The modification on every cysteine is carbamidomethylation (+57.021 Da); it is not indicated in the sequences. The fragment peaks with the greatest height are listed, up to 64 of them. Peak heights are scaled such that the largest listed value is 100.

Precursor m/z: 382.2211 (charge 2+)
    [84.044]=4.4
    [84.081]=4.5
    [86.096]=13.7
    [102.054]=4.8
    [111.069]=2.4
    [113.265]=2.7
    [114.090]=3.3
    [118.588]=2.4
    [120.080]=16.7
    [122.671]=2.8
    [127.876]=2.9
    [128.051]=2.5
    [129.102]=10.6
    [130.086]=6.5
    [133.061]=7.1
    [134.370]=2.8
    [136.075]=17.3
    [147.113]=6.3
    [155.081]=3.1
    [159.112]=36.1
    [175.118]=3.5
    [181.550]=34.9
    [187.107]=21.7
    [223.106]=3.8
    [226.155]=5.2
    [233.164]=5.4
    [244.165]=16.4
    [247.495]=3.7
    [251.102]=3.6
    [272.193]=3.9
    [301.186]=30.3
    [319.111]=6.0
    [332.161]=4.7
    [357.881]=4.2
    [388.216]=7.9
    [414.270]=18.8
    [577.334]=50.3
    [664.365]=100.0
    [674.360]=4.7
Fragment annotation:
- y1, 147.113
- y2, 244.165
- y3, 301.186
- y4, 414.270
- y5, 577.334
- y6, 664.365
- b2, 187.107
- y1-H2O, 129.102
- y1-NH3, 130.086
- y2-H2O, 226.155
- b3-H2O, 332.161
- a2, 159.112
- int(GP), 155.081
- int(SY-CO), 223.106
- int(SY), 251.102
- immonium K-NH3, 84.081
- immonium L/I, 86.096
- immonium Y, 136.075
Proposed sequence: VSYLGPK
Match confidence: very strong
Modifications: none
Formula: C36H58N8O10
Monoisotopic mass: 762.4276 Da
Share of listed intensity explained: 73%
Cleavages seen: 6 of 6
Protein match: Copper transport protein ATOX1 (Atox1, O08997)
Location: 62-68
Taxon: Mus musculus
Cleavage: one end was not made by the enzyme
Order not shown by the fragments: none

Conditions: The sample material stems from Mus musculus. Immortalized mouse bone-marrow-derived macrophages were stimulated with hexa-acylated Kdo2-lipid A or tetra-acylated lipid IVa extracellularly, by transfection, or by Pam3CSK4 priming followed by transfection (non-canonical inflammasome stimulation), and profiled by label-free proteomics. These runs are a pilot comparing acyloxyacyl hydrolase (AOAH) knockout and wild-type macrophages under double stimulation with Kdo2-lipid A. Experimental condition: strain: immortalized bone-marrow-derived macrophages (iBMDM); material: cells; genotype: AOAH knockout; treatment: Pam3CSK4 priming then transfected Kdo2-lipid A (double stimulation); time: 6 h priming then 24 h transfection. The enzyme used for digestion was trypsin. How were the spectra acquired? On LTQ Orbitrap Elite, using HCD.